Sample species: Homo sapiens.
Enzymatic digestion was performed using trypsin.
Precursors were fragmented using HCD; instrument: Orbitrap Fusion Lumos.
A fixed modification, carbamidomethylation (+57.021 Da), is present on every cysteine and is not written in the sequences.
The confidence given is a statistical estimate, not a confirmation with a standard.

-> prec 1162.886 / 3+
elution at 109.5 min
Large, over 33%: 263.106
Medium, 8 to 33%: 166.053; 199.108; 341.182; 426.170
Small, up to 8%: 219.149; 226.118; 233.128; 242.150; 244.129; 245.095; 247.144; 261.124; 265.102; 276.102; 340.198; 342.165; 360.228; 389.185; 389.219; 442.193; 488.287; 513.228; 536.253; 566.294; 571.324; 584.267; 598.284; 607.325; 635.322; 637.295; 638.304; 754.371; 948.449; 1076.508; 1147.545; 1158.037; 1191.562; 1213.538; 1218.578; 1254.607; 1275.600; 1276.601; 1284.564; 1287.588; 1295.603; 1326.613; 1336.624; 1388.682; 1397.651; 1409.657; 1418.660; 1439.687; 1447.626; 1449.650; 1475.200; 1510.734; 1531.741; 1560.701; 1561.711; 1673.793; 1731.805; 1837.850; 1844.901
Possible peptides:
* VFLQM(ox)PSEQAAGLYAGQYVHSSFSGYLLYPM(ox): highly likely
Molecular formula: C161H232N36O47S2 | Intensity explained: 71% | Bonds covered: 14 of 30 | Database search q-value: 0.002 | Protein: Collagen alpha-1(VIII) chain (COL8A1, P27658) | Protein's organism: Homo sapiens
Matched peaks: y2 = 263.106, y3 = 426.170, y1 = 166.053, y2-64 = 199.108, b5 = 635.322, b4 = 488.287, FLQM(ox) internal = 536.253, b2 = 247.144, b13 = 1388.682, b11 = 1218.578, b9 = 1076.508, b10 = 1147.545, b12 13C = 1276.601, a5 = 607.325, PSEQ internal = 442.193, b25^2 = 1336.624, LQ internal = 242.150, b3 = 360.228, b12 = 1275.600, LQM(ox) internal = 389.185, PSEQA internal = 513.228, b5-64 = 571.324, PSEQAA internal = 584.267, b8 = 948.449, YP-28 internal = 233.128, y2-18 = 245.095, a2 = 219.149, b26-17^2 = 1409.657, YP internal = 261.124, QM(ox) internal = 276.102, FLQ internal = 389.219